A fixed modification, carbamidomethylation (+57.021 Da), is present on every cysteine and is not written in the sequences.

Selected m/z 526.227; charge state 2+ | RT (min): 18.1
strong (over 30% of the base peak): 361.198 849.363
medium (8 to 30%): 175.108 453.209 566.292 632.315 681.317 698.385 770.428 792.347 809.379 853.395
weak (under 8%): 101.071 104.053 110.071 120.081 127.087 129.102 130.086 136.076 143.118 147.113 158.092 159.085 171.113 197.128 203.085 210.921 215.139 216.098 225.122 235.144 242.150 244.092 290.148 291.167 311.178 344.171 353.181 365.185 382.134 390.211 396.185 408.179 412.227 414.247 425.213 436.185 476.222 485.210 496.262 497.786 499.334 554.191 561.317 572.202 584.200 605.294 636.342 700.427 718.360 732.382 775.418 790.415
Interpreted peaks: 361.198 (y2 +WR); 476.222 (y3 +D); 632.315 (y5 +GV); 792.347 (y6 +C); 849.363 (y7 +G); 203.085 (b2 +AM); 158.092 (y1-NH3); 344.171 (y2-NH3); 104.053 (imm M)
Peptide candidates: {"AMGCGVDWR": 0.99}
PTMs: only the fixed ones
Formula: C43H66N14O13S2
Backbone bonds with an ion: 5 of 8
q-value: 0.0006
Precursor neutral mass: 1050.439 Da
Probably co-isolated: ELQDLYDR, 2+, precursor 526.26. Ions: 290.148 (y2); 453.209 (y3); 566.292 (y4); 681.317 (y5); 809.379 (y6)

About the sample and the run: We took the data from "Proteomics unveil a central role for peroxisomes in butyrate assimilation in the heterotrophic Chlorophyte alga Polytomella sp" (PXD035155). Derived from Polytomella sp. SAG 198.80. Conditions of this sample: strain: SAG 198.80; material: cells; medium: HBP medium with butyrate (1 gC/L); time: exponential growth phase. Protease for the digest: trypsin. MS/MS acquired on Q Exactive HF.